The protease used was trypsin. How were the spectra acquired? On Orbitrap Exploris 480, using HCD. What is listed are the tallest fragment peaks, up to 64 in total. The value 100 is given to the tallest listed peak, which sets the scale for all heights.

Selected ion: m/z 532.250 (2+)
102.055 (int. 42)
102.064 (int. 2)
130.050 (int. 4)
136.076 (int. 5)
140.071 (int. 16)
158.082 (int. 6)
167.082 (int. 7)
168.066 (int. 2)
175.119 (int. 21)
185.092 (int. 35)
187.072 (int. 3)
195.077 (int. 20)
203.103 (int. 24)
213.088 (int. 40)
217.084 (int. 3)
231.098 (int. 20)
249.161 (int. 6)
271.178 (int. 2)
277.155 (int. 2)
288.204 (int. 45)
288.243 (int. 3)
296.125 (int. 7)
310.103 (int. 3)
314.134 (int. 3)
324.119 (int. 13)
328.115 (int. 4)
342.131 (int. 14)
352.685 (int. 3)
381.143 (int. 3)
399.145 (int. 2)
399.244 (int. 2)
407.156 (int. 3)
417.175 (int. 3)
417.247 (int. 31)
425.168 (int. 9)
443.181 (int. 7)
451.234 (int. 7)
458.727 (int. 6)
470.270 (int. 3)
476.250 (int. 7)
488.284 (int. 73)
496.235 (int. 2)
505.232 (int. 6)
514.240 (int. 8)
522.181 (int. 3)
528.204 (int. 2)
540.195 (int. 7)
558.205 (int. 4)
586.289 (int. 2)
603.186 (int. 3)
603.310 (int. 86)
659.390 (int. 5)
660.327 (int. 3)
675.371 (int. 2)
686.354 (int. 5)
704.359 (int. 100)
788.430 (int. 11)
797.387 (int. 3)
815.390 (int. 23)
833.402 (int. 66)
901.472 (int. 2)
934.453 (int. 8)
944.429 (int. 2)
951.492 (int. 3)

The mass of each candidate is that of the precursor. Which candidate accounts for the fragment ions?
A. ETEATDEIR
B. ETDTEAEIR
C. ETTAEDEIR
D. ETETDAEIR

Choose D, ETETDAEIR. Count the b and y ions that match: 8 for A, 7 for B, 6 for C and 10 for D.

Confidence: almost certain, 99%
Marked peaks: 102.055: a1, 175.119: y1, 187.072: int. DA, 203.103: a2, 213.088: b2-H2O, 217.084: int. TD, 231.098: b2, 271.178: y2-NH3, 288.204: y2, 342.131: b3-H2O, 352.685: y6^2+, 417.247: y3, 443.181: b4-H2O, 458.727: y8-H2O^2+, 470.270: y4-H2O, 488.284: y4, 558.205: b5-H2O, 586.289: y5-NH3, 603.310: y5, 686.354: y6-H2O, 704.359: y6, 815.390: y7-H2O, 833.402: y7, 934.453: y8